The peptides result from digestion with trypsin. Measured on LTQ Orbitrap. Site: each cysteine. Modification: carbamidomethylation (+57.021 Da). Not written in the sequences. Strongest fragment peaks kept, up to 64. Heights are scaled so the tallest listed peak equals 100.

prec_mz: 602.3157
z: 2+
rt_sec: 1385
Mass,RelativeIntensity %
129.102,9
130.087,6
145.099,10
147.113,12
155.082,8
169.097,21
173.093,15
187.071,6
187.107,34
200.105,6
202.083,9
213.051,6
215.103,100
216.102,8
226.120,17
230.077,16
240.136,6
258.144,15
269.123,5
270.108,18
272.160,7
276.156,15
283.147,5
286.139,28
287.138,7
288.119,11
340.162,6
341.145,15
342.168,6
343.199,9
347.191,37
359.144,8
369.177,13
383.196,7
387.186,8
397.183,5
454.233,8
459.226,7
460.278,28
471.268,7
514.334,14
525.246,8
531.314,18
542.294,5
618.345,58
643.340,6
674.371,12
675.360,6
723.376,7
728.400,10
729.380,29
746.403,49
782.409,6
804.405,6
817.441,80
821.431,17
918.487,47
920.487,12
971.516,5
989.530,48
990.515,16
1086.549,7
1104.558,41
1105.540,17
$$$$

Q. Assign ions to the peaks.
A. 129.102 -> y1-H2O, 130.087 -> y1-NH3, 145.099 -> internal-AT-CO, 147.113 -> y1, 155.082 -> internal-AT-H2O, 173.093 -> internal-AT, 187.071 -> internal-DA, 187.107 -> a2, 200.105 -> internal-AQ, 215.103 -> b2, 258.144 -> a3, 269.123 -> internal-AQS-H2O, 270.108 -> internal-DAT-H2O, 272.160 -> internal-SAL, 276.156 -> y2, 286.139 -> b3, 287.138 -> internal-AQS, 288.119 -> internal-DAT, 343.199 -> internal-SALA, 347.191 -> y3, 369.177 -> b4-H2O, 387.186 -> b4, 460.278 -> y4, 531.314 -> y5, 618.345 -> y6, 728.400 -> y7-H2O, 729.380 -> y7-NH3, 746.403 -> y7, 817.441 -> y8, 918.487 -> y9, 971.516 -> y10-H2O, 989.530 -> y10, 1086.549 -> y11-H2O, 1104.558 -> y11

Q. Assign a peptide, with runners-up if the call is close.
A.
  VDATAQSALAEK: 99%

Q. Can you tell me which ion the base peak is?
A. At m/z 215.103: b2, corresponding to the first 2 residues (VD), charge 1+.

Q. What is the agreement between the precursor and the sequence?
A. Expected m/z 602.3144; deviation +2.1 ppm.

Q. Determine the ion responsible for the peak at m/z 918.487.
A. Assignment for m/z 918.487: y9, i.e. the last 9 residues (TAQSALAEK), charge 1+.

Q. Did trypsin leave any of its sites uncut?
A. It has none.